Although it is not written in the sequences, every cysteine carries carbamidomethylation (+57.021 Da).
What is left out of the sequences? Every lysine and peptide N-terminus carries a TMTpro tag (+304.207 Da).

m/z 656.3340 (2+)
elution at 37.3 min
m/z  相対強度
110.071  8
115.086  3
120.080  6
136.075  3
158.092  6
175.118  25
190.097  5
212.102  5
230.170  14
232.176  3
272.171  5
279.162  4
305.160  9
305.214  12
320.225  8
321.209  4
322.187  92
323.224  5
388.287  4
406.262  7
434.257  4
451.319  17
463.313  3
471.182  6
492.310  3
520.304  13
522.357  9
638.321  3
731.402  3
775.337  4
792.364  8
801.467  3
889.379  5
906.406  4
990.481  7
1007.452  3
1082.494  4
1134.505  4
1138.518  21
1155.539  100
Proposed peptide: TNPNSGDFR, 0.99
Modifications: only the fixed ones; Chemical formula: C49[13C]7H87N15[15N]2O19; Matched intensity: 48%; Backbone bonds with an ion: 5 of 8; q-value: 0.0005; Protein match: E3 ubiquitin-protein ligase RLIM (Rlim, Q9WTV7)
Marked peaks:
mz,ion
120.080,imm. F
158.092,y1-NH3
175.118,y1
212.102,internal NP
305.160,y2-NH3
305.214,whole tag
322.187,y2
406.262,b1
471.182,internal PNSGD
492.310,a2
520.304,b2
731.402,b4
775.337,y7-NH3
792.364,y7
889.379,y8-NH3
906.406,y8
990.481,b7

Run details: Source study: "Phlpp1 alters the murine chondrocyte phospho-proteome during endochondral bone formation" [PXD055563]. Origin (species): Mus musculus. Recorded for this sample: material: chondrocytes; extract: total protein (unenriched); fraction: 05. The digest was prepared with trypsin. Source instrument: Orbitrap Fusion Lumos.